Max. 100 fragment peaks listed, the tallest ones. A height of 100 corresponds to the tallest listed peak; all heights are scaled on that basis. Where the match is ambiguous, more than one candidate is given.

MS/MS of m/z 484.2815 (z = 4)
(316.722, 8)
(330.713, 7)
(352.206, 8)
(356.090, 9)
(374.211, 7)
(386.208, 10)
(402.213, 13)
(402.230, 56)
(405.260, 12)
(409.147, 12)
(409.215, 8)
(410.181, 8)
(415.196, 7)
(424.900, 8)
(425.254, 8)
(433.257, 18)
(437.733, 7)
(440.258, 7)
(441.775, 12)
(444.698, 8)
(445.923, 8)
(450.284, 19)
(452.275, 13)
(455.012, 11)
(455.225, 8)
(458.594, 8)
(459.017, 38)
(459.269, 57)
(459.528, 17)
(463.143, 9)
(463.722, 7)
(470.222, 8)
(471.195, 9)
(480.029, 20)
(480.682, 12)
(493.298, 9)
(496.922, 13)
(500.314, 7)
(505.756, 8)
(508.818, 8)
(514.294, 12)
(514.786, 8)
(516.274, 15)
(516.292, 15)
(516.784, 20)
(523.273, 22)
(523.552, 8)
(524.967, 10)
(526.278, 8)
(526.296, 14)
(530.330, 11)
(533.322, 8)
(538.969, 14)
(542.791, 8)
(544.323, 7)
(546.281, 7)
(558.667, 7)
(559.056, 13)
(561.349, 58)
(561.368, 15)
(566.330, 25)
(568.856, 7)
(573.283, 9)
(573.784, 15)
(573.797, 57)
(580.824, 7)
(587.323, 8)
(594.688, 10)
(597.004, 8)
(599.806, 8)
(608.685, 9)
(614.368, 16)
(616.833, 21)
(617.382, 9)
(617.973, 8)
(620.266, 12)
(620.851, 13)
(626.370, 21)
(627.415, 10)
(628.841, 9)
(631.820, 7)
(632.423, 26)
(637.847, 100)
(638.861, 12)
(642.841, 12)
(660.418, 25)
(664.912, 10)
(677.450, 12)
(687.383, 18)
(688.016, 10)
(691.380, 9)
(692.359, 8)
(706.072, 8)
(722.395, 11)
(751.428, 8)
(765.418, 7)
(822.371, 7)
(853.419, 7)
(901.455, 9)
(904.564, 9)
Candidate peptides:
1. RIYKVKDLDNRGLSRT | highly likely, 90%
Calculated mass: 1933.0857 Da
Mass error: +5.8 ppm
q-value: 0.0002
Species: Mus musculus
Precursor neutral mass: 1933.097 Da
Peak annotations:
- y11^2, 637.847
- b4, 561.349
- y10^2, 573.797
- y7^2, 402.230
- a5, 632.423
- b5, 660.418
- b9^2, 566.330
- p-NH3^4, 480.029
- b3, 433.257
- y12^2, 687.383
- y9^2, 516.292
- y5-NH3, 516.274
- b7^2, 452.275
- a3, 405.260
- y8-NH3, 901.455
- y11-H2O^2, 628.841
- b8^2, 508.818
- y13^2, 751.428
- y12^3, 458.594
- b4-NH3, 544.323
- b5^2, 330.713

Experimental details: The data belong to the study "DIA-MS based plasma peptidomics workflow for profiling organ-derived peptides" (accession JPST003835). Origin (species): Mus musculus. Sample conditions: material: liver; extract: endogenous peptide extract. The workflow contained no protease digestion step. Acquired on timsTOF HT.